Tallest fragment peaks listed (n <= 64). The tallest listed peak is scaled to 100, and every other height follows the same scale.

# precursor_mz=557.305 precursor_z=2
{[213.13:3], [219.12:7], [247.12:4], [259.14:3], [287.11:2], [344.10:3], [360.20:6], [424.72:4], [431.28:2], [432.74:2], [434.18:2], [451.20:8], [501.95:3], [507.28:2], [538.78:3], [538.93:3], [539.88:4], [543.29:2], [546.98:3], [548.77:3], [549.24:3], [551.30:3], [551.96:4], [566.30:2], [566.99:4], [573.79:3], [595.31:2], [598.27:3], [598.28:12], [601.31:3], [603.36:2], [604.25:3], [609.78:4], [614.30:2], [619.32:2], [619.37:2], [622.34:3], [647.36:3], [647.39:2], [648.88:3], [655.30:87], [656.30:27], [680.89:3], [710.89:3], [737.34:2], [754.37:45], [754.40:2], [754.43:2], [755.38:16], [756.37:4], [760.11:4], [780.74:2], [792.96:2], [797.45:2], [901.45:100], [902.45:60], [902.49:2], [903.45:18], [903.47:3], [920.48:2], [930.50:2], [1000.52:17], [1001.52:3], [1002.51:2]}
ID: IVFVGFFER
Confidence: 0.99
Mods: none | Formula: C56H80N12O12 | Monoisotopic mass: 1112.6019 Da | Explained intensity: 69% | Bonds covered: 6 of 8 | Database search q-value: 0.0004 | Residues whose order the peaks leave open: F7-R9
Explained peaks:
213.13,b2
287.11,y2-NH3
360.20,b3
431.28,a4
434.18,y3-NH3
451.20,y3
598.28,y4
655.30,y5
656.30,y5 iso1
737.34,y6-NH3
754.37,y6
901.45,y7
902.45,y7 iso1
1000.52,y8
1001.52,y8 iso1

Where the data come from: Source species: Euglena gracilis. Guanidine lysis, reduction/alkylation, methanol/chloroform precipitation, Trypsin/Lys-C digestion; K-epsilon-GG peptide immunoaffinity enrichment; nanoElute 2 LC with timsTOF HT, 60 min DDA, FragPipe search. The digest was prepared with trypsin. Fragment masses are of low resolution, good to about 0.5 m/z.